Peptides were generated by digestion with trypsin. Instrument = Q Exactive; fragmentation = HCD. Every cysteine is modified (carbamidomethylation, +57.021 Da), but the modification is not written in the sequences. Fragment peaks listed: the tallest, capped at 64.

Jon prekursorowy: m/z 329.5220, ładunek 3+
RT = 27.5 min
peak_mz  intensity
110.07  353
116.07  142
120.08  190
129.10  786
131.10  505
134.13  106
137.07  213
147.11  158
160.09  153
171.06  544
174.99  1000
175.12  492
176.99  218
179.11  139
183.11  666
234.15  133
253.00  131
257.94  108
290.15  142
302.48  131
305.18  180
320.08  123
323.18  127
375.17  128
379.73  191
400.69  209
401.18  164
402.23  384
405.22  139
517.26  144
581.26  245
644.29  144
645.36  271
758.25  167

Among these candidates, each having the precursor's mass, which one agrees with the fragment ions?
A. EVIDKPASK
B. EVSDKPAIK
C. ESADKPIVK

EVIDKPASK, labeled A.

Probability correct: 99%
Matched peaks:
129.10 → y_1-H2O
147.11 → y_1
234.15 → y_2
305.18 → y_3
323.18 → y_6^2
379.73 → y_7^2
402.23 → y_4
645.36 → y_6